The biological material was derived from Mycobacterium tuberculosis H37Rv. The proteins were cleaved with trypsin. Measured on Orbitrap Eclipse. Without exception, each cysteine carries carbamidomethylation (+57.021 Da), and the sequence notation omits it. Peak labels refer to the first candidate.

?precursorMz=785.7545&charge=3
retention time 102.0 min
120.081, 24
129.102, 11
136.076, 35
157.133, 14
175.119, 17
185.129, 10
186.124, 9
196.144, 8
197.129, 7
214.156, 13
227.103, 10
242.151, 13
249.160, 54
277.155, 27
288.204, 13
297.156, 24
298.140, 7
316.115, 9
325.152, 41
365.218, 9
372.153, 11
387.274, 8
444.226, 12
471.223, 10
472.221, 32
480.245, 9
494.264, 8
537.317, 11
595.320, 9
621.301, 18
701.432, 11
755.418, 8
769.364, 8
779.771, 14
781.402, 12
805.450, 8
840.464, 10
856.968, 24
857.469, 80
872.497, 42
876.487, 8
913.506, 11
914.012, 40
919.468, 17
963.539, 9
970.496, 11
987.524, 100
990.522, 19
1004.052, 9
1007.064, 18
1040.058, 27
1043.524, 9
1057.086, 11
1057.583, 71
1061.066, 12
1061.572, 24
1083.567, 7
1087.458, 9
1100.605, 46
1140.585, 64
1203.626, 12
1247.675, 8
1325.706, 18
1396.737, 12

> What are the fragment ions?
175.119 = y1 +R, 595.320 = y5, 781.402 = y6 +W, 1043.524 = y8 +YV, 1140.585 = y9 +P, 1325.706 = y11 +GK, 1396.737 = y12 +A, 755.418 = y13++ +L, 840.464 = y15++ +AV, 990.522 = y18++ +NDA, 1040.058 = y19++ +V, 277.155 = b2 +YL, 249.160 = a2, 242.151 = int(AAV), 372.153 = int(NDAA), 444.226 = int(WGSI), 136.076 = Y immonium

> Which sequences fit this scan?
* YLVNDAAVLAGKPYVWGSIYR: secure

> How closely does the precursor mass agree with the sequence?
The calculated m/z is 785.7547, so the error is -0.3 ppm.

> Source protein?
Probable adenylyltransferase/sulfurtransferase MoeZ (moeZ, P9WMN7), residues 147 to 167.